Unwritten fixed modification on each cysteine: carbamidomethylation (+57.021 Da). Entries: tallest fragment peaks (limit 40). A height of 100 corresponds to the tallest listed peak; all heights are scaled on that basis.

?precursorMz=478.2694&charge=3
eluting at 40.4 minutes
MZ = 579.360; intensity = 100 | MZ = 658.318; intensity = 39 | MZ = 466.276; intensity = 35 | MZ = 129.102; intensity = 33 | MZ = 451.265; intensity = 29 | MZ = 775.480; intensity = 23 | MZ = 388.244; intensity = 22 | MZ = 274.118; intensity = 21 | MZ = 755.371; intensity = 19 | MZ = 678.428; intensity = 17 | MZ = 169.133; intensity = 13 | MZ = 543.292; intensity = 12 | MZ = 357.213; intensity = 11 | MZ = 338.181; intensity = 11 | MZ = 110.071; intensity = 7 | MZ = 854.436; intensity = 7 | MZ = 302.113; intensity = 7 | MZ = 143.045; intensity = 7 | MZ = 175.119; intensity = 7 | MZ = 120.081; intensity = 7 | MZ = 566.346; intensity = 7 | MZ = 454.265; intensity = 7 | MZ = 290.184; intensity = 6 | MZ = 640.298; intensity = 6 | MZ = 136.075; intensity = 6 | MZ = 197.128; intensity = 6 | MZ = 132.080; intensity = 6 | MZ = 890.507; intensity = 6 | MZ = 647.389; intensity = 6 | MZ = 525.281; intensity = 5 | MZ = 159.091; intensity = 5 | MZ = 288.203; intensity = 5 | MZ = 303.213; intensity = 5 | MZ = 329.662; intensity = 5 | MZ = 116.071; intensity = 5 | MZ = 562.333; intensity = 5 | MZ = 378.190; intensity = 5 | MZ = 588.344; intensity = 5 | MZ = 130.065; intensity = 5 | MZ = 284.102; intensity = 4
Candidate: DWKLDPVLYRK
P(correct): 0.99
Elemental formula: C68H105N17O17
Calculated mass: 1431.7874 Da
Precursor error: -0.7 ppm
Matched intensity: 81%
Backbone bonds with an ion: 7 of 10
Precursor neutral mass: 1431.786 Da
Residues the ladder does not order: D1-W2, K3-L4, R10-K11
What each peak is:
y4: 579.360
b5: 658.318
y3: 466.276
y1-H2O: 129.102
y6: 775.480
y6²⁺: 388.244
a2: 274.118
b6: 755.371
y5: 678.428
internal PV-CO: 169.133
b4: 543.292
internal KLD: 357.213
b7: 854.436
b2: 302.113
y9²⁺: 566.346
internal KLDP: 454.265
y4²⁺: 290.184
Imm-Y: 136.075
internal PV: 197.128
y7: 890.507
b4-H2O: 525.281
Imm-W: 159.091
y2: 303.213
b5²⁺: 329.662
y4-NH3: 562.333
b6²⁺: 378.190
b2-H2O: 284.102

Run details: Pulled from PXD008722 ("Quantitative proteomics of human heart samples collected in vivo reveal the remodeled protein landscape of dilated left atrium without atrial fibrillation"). Sampled organism(s): Homo sapiens. Sample conditions: material: right atrium biopsy; clinical group: mitral valve regurgitation; fraction: 3. Protease for the digest: trypsin. Fragment spectra were generated by HCD and measured on Q Exactive.